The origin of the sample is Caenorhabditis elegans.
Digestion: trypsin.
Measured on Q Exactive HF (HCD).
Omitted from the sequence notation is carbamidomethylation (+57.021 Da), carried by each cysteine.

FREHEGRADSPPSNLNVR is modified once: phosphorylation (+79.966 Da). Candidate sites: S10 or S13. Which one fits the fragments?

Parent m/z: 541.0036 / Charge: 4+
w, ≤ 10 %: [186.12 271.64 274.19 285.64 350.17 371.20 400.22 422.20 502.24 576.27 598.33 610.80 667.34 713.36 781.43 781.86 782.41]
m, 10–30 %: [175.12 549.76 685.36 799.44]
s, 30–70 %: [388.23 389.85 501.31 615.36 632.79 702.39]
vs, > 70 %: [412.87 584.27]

The site that agrees with y7^2 at 400.22, y6 at 702.39 and y7 at 799.44 is S10 and not S13. Modification site S10, peptide FREHEGRADS(ph)PPSNLNVR.

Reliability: almost certain, 99%
Ion assignments: 584.27: b10-H3PO4^2, 632.79: b11-H3PO4^2, 388.23: y3, 702.39: y6, 615.36: y5, 501.31: y4, 175.12: y1, 799.44: y7, 685.36: y6-NH3, 549.76: b9^2, 274.19: y2, 781.43: y7-H2O, 781.86: b14-H3PO4^2, 598.33: y5-NH3, 371.20: y3-NH3, 782.41: y7-NH3, 285.64: b4^2, 400.22: y7^2, 350.17: b5^2